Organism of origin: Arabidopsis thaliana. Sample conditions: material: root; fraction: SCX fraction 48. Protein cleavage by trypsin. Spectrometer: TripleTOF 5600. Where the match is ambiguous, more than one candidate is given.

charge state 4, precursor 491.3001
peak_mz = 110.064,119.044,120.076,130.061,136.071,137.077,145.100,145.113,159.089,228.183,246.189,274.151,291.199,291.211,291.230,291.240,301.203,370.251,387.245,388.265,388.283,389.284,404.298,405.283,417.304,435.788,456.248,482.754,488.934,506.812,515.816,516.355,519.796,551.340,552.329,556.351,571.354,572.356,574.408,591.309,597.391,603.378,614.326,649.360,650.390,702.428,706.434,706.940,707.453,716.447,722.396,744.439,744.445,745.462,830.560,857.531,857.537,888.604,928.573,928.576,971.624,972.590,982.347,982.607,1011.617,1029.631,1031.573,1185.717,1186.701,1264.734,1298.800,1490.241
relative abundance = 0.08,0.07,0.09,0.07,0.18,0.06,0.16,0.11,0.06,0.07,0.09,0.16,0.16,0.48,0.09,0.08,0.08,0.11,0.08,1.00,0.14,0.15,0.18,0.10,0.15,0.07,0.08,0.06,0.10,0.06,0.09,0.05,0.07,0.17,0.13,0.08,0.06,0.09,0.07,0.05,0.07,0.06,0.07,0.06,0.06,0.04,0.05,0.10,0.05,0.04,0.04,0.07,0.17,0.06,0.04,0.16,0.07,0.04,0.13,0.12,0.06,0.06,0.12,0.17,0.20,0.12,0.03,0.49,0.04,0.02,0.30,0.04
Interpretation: [iTRAQ4plex]-K[iTRAQ4plex]PTEIATVGLLYPK[iTRAQ4plex] - 99%
PTMs: an iTRAQ 4-plex tag on the N-terminus, an iTRAQ 4-plex tag on K1 and an iTRAQ 4-plex tag on K14 | Monoisotopic mass: 1961.1927 Da | Mass error: -10.9 ppm | Share of listed intensity explained: 42% | Neutral mass: 1961.171 Da | Order not shown by the fragments: P2-E4, V8-G9
Peak annotations: 291.211 [y1] | 388.265 [y2] | 417.304 [b1] | 551.340 [y3] | 597.391 [b3-H2O] | 706.434 [b11++] | 716.447 [a4] | 744.445 [b4] | 857.531 [b5] | 928.573 [b6] | 1011.617 [b7-H2O] | 1029.631 [b7] | 1185.717 [b9] | 1298.800 [b10]